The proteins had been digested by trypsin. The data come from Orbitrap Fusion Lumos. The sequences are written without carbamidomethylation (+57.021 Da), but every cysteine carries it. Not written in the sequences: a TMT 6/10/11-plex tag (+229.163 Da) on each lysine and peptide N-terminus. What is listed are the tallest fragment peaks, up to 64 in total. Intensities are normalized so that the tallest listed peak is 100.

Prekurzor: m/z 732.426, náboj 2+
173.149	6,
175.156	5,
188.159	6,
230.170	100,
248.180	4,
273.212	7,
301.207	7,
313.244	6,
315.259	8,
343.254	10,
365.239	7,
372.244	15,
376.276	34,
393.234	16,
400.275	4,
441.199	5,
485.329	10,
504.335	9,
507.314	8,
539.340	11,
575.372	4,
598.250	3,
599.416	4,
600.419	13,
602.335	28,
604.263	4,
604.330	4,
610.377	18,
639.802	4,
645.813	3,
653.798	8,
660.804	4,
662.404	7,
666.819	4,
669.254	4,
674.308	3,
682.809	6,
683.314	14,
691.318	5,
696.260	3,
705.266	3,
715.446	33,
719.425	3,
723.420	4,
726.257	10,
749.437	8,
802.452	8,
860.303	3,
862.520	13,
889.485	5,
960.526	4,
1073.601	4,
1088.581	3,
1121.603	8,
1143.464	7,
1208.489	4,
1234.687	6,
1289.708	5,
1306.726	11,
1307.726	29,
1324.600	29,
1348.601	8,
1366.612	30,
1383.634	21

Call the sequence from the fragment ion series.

For precursor m/z 732.426 and charge 2+: neutral mass 1462.837 Da.

y ions: C-terminus first, starting mass water plus a proton (19.018):
y1 376.276: +357.258 = K(+229.16)
y2 504.335: +128.059 = Q
y3 575.372: +71.037 = A
y4 662.404: +87.032 = S
y5 749.437: +87.033 = S
y6 862.520: +113.083 = L/I
y(n) 1121.603: +259.083 = possibly C(+57.02) + V, or M + Q
Last y ion to whole peptide (MH+): 342.24 = L/I with the terminal +229.16

Reading from the N-terminal end, the b series starts at a proton (1.007):
b1 343.254: +342.247 = L/I with the terminal +229.16
b2 400.275: +57.021 = G
b4 602.335: +202.060 = possibly A + M, or D + S
b6 802.452: +200.117 = possibly L/I + S, or T + V
b7 889.485: +87.033 = S
b8 960.526: +71.041 = A
b9 1088.581: +128.055 = Q
Step from the final b ion to the whole peptide (MH+ - H2O): 357.25 = K(+229.16)

These steps get as far as LG(202.060 Da)LSSAQK, leaving the gaps open. L = Leu or Ile.

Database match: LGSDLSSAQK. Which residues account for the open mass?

SD weighs 202.059, for the gap of 202.060.
Peptide mass: 1462.840 Da (calculated).

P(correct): 0.99
Peak assignments: tag ion = 230.170; y1 = 376.276; b4 = 602.335; y6 = 862.520; b1 = 343.254; y2 = 504.335; b6 = 802.452; y9 = 1121.603; y5 = 749.437; a1 = 315.259; y4 = 662.404; b7 = 889.485; b8 = 960.526; y3 = 575.372; b2 = 400.275; precursor-H2O++ = 723.420; b9 = 1088.581